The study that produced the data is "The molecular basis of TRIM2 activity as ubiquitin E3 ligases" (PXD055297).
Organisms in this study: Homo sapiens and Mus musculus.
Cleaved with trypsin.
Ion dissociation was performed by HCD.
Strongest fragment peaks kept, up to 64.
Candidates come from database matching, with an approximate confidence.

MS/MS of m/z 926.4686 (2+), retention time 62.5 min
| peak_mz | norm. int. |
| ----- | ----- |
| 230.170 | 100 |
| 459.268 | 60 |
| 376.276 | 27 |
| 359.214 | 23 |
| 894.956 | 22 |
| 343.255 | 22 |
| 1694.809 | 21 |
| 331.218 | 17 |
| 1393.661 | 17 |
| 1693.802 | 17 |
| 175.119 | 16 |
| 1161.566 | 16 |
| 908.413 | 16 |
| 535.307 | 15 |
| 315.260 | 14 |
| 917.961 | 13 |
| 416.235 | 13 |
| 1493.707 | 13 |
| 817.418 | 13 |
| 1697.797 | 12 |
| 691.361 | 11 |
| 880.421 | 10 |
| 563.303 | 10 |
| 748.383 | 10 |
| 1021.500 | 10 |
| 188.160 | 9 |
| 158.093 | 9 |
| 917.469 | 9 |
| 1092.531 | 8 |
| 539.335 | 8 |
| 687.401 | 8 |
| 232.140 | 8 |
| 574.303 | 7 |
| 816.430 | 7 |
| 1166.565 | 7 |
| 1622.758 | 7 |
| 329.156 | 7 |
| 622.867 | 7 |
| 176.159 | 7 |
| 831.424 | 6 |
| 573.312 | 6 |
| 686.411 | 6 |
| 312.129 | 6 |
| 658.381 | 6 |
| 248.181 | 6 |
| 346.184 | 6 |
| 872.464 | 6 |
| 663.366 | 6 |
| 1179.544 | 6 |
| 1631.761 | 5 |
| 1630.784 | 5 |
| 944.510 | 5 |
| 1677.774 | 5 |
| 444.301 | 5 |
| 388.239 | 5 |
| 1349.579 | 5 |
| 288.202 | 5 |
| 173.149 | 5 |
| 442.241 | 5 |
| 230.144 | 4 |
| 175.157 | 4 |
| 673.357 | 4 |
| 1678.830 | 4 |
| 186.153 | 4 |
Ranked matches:
1) (+229.16)-EGFQGC(+57.02)LASVDLNGR	strong
Modified residues: a TMT 6/10/11-plex tag on the N-terminus and carbamidomethylation on C6
Molecular formula: C75[13C]4H127N22[15N]O26S
Precursor mass error: +4.2 ppm
Bonds covered: 13 of 14
Ion assignments: 175.12: y1; 232.14: y2; 346.18: y3; 459.27: y4; 673.36: y6; 831.42: y8; 944.51: y9; 1161.57: y11; 1493.71: y14; 359.21: b1; 416.24: b2; 563.30: b3; 691.36: b4; 748.38: b5; 908.41: b6; 1021.50: b7; 1092.53: b8; 1393.66: b11; 158.09: y1-17; 329.16: y3-17; 442.24: y4-17; 331.22: a1; 388.24: a2; 535.31: a3; 663.37: a4; 880.42: a6; 917.47: precursor-18^2; 917.96: precursor-17^2; 230.17: cleaved tag